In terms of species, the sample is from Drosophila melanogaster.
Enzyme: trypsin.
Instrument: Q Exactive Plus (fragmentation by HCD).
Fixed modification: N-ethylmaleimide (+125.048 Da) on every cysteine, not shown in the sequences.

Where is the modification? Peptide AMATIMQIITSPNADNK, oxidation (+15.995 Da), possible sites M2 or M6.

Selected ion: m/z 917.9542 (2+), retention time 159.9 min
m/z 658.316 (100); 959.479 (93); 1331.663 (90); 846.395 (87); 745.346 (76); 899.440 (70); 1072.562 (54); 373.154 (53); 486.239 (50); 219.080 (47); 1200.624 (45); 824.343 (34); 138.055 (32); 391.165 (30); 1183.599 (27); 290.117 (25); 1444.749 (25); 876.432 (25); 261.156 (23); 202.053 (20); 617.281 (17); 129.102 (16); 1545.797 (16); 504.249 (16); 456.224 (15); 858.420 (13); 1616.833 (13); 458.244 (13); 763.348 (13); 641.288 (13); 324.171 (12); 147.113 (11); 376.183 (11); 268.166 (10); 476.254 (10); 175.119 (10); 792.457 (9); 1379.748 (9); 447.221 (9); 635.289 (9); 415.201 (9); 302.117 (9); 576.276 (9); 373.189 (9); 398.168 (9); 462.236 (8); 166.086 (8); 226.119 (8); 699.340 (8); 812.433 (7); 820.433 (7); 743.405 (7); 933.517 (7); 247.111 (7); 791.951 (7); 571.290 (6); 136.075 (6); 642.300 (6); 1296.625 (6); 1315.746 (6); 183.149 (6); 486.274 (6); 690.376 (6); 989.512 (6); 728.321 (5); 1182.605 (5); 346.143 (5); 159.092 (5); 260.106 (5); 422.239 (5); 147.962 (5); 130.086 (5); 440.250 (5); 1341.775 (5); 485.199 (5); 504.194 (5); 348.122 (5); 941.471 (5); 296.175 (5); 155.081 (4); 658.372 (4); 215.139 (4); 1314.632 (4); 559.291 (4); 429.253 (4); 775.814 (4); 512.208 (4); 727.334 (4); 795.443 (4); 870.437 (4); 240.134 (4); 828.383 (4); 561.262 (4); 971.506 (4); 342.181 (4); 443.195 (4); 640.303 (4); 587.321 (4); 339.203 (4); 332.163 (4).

The observation of b2 at 219.080, b4 at 391.165 and y12 at 1331.663 is consistent with M2 and inconsistent with M6. The modification lies on M2, hence AM(ox)ATIMQIITSPNADNK.

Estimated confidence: 0.99
Ion assignments: y1 at 147.11 | y2 at 261.16 | y3 at 376.18 | y4 at 447.22 | y5 at 561.26 | y6 at 658.32 | y7 at 745.35 | y8 at 846.40 | y9 at 959.48 | y10 at 1072.56 | y11 at 1200.62 | y12 at 1331.66 | y13 at 1444.75 | y14 at 1545.80 | y15 at 1616.83 | b2 at 219.08 | b3 at 290.12 | b4 at 391.17 | b5 at 504.25 | b6 at 635.29 | b7 at 763.35 | b8 at 876.43 | b9 at 989.51 | y1-H2O at 129.10 | y1-NH3 at 130.09 | y6-H2O at 640.30 | y6-NH3 at 641.29 | y7-H2O at 727.33 | y7-NH3 at 728.32 | y8-H2O at 828.38 | y9-H2O at 941.47 | y11-H2O at 1182.61 | y11-NH3 at 1183.60 | y12-NH3 at 1314.63 | b2-CH4SO at 155.08 | b3-CH4SO at 226.12 | b4-H2O at 373.15 | b5-CH4SO at 440.25 | b5-H2O at 486.24 | b6-CH4SO at 571.29 | b6-H2O at 617.28 | b8-CH4SO at 812.43 | b8-H2O at 858.42 | b9-H2O at 971.51 | a5 at 476.25 | int(TI) at 215.14 | int(MQ) at 260.11 | int(IMQ) at 373.19 | int(PNAD) at 398.17 | int(IMQI) at 486.27 | int(PNADN) at 512.21